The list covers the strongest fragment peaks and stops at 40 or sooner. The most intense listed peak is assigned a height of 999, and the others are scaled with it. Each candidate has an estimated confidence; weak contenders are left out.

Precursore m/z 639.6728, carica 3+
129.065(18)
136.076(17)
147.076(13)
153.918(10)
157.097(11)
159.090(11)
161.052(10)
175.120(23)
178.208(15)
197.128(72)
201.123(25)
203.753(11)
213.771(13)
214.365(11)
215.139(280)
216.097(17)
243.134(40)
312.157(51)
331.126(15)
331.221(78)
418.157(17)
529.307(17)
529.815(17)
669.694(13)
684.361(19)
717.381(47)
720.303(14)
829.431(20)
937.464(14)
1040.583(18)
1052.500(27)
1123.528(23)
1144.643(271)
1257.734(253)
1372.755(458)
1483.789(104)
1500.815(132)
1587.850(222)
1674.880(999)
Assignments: 175.12: y1 | 331.22: y2 | 529.31: y10 2+ | 1144.64: y11 | 1257.73: y12 | 1372.76: y13 | 1500.82: y14 | 1587.85: y15 | 1674.88: y16 | 243.13: b2 | 1040.58: y10-NH3 | 1483.79: y14-NH3 | 829.43: y16-NH3 2+ | 312.16: b3-H2O | 215.14: a2 | 129.07: internal GA | 201.12: internal IS | 216.10: internal SQ | 331.13: internal SQD | 418.16: internal SSQD
Peptide call: EISSQDISGALSLIGDRR (prob. 99%)
PTMs: none | Chemical formula: C79H137N25O30 | Share of listed intensity explained: 89% | Bond coverage: 9 of 17 | Measured neutral mass: 1915.997 Da | Stretches of unproven order: E1-I2, G9-D16

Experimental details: Species listed for the study: Spodoptera frugiperda and Trichoplusia ni. Recorded for this sample: strain: High Five; material: cells; extract: tryptic peptides, high pH reversed-phase prefractionated; method: MaxQuant Andromeda peak list, HCD FTMS. The sample was digested using trypsin. Where isotope peaks gave a fragment's charge, it was converted to its singly charged m/z.